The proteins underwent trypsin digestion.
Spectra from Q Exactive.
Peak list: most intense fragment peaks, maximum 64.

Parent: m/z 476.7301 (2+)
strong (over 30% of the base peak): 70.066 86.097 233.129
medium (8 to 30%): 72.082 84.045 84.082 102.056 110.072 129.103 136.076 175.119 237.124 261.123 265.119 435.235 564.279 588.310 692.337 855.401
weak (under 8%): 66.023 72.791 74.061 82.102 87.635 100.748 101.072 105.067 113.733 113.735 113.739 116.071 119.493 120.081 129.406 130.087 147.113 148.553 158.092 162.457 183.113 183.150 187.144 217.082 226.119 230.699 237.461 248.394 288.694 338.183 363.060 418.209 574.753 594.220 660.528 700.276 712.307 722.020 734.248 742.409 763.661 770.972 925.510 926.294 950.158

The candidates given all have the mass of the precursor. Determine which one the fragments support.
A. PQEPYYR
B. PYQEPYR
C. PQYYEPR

Answer: B

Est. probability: 99%
Marked peaks:
- Imm-P, 70.066
- Imm-E-H2O, 84.045
- Imm-Q, 101.072
- Imm-E, 102.056
- Imm-Y, 136.076
- y1-NH3, 158.092
- y1, 175.119
- a2, 233.129
- b2, 261.123
- y2, 338.183
- y3-NH3, 418.209
- y3, 435.235
- y4, 564.279
- y5, 692.337
- y6, 855.401